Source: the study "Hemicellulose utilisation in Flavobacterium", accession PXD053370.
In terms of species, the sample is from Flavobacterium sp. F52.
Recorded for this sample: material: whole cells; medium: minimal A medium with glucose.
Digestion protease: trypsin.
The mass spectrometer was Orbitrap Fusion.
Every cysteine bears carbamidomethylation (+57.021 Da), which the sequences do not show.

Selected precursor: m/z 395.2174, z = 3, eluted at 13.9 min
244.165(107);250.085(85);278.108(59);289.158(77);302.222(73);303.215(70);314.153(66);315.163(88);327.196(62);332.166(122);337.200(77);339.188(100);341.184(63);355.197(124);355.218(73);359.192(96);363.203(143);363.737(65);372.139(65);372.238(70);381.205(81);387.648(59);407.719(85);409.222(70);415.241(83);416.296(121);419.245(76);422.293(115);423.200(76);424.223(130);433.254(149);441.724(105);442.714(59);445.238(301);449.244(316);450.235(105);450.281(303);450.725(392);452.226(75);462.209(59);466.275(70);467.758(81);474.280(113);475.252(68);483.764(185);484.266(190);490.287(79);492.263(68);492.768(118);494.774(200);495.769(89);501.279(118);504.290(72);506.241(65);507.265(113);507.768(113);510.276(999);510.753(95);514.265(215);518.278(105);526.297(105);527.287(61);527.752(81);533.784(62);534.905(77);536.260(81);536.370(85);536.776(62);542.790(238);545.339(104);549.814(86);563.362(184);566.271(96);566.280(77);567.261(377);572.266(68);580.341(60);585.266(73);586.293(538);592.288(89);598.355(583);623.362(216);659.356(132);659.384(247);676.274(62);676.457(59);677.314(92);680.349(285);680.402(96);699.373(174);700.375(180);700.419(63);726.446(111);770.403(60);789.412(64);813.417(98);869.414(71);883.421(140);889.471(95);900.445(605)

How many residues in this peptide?
Residue count: 11.

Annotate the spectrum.
internal ISN (315.163), y6-18^2+ (341.184), y8-18^2+ (441.724), y4 (449.244), y8^2+ (450.725), internal SNLH (452.226), y9^2+ (507.265), y9^2+ isotope (507.768), b10-18^2+ (510.276), b10-17^2+ (510.753), y10-18^2+ (533.784), y10^2+ (542.790), b6-18 (580.341), y5 (586.293), b6 (598.355), y6 (699.373), y7 (813.417), y8-17 (883.421), y8 (900.445)

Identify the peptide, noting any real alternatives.
VAISNLHSNTK
Match probability: 0.99
Next best: -

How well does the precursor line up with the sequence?
The calculated m/z comes out at 395.2192, for an error of -4.5 ppm.

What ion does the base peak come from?
m/z 510.276 corresponds to b10-18^2+, i.e. the first 10 residues (VAISNLHSNT), charge 2+ after loss of water.